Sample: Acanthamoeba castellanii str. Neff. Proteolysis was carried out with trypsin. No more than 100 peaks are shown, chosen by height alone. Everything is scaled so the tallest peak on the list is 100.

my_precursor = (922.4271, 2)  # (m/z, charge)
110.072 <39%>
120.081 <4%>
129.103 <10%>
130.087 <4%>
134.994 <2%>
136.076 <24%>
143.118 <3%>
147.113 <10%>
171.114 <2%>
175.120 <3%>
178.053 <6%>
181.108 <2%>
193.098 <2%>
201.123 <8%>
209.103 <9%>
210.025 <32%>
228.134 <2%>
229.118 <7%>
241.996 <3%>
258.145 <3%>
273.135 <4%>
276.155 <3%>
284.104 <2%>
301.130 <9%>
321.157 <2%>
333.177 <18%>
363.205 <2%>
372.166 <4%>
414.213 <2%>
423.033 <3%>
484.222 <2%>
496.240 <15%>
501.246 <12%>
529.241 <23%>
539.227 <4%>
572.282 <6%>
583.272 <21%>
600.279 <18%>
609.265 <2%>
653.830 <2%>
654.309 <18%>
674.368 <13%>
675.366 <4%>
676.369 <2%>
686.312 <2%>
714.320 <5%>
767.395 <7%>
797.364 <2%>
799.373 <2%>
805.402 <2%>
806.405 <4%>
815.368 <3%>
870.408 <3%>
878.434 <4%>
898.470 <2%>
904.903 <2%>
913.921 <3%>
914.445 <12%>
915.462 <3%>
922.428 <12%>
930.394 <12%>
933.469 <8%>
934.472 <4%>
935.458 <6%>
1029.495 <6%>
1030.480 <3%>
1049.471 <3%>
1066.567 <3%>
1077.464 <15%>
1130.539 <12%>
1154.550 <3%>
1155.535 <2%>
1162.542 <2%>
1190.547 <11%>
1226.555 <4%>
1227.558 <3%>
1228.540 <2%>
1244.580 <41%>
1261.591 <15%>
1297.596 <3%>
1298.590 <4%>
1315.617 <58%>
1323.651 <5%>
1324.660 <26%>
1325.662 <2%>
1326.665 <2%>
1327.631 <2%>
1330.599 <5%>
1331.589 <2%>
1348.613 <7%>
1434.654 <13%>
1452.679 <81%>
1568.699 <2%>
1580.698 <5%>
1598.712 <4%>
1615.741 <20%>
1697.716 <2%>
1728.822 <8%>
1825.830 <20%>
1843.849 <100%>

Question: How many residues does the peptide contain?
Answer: It has 16 residues.

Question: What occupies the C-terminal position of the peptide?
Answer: It is lysine (K).

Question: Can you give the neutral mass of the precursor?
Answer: It is 1842.840 Da, since (m/z − 1.00728) × 2 gives that value.

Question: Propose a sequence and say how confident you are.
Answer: DLYHANTDFLASYGEK
Posterior probability: 99%

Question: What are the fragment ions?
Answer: 110.072 is immonium H | 120.081 is immonium F | 129.103 is y1-H2O | 130.087 is y1-NH3 | 136.076 is immonium Y | 147.113 is y1 | 181.108 is internal-HA-CO | 201.123 is a2 | 209.103 is internal-HA | 229.118 is b2 | 258.145 is y2-H2O | 273.135 is internal-YH-CO | 276.155 is y2 | 301.130 is internal-YH | 333.177 is y3 | 372.166 is internal-YHA | 414.213 is internal-LYH | 496.240 is y4 | 501.246 is a4 | 529.241 is b4 | 572.282 is a5 | 583.272 is y5 | 600.279 is b5 | 654.309 is y6 | 714.320 is b6 | 767.395 is y7 | 797.364 is b7-H2O | 799.373 is y14-H2O++ | 815.368 is b7 | 913.921 is precursor-NH3++ | 922.428 is precursor++ | 930.394 is b8 | 1029.495 is y9 | 1049.471 is a9 | 1077.464 is b9 | 1130.539 is y10 | 1190.547 is b10 | 1244.580 is y11 | 1261.591 is b11 | 1297.596 is y12-H2O | 1298.590 is y12-NH3 | 1315.617 is y12 | 1330.599 is b12-H2O | 1348.613 is b12 | 1434.654 is y13-H2O | 1452.679 is y13 | 1568.699 is b14 | 1598.712 is y14-NH3 | 1615.741 is y14 | 1728.822 is y15 | 1843.849 is precursor

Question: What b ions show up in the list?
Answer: b2, b4, b5, b6, b7, b8, b9, b10, b11, b12 and b14.

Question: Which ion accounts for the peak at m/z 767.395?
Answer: The peak at m/z 767.395 belongs to y7, i.e. the last 7 residues (LASYGEK), charge 1+.

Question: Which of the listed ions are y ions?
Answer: y1, y2, y3, y4, y5, y6, y7, y9, y10, y11, y12, y13, y14 and y15.

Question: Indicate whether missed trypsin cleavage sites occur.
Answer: None present.